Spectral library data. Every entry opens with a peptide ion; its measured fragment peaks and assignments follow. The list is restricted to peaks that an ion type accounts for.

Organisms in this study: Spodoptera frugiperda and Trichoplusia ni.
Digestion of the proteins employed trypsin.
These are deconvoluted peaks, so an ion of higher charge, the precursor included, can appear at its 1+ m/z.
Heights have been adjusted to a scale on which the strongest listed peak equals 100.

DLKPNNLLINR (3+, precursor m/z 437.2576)
175.119 21 y1
199.180 8 internal LL-CO
201.123 27 a2
212.103 5 internal PN
227.177 3 internal LL
229.118 5 b2
272.136 13 y2-NH3
289.163 13 y2
326.146 14 internal PNN
402.246 91 y3
454.238 4 internal KPNN
515.330 100 y4
568.309 14 b5
628.420 4 y5
665.328 14 b6-NH3
682.352 36 b6
Confidence: secure

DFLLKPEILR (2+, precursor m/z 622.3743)
120.081 9 immonium F
175.119 10 y1
235.108 27 a2
242.187 9 internal LK
263.104 54 b2
376.187 42 b3
401.284 6 y3
627.384 100 y5
755.471 40 y6
868.562 31 y7
Confidence: secure

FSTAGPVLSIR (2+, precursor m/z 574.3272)
120.081 23 immonium F
127.087 2 internal GP-CO
145.098 4 internal TA-CO
155.082 4 internal GP
169.134 2 internal PV-CO
173.092 4 internal TA
175.119 5 y1
197.128 2 internal PV
207.113 14 a2
212.103 4 internal TAG-H2O
217.097 7 b2-H2O
230.114 2 internal TAG
235.108 8 b2
254.150 2 internal GPV
288.201 2 y2
317.147 2 internal STAG
318.145 19 b3-H2O
336.155 3 b3
375.236 10 y3
389.182 4 b4-H2O
488.319 14 y4
587.389 6 y5
684.441 71 y6
724.437 3 y7-NH3
741.463 100 y7
812.500 51 y8
842.439 9 b9-H2O
895.537 19 y9-H2O
913.548 40 y9
982.569 2 y10-H2O
1000.580 23 y10
Confidence: secure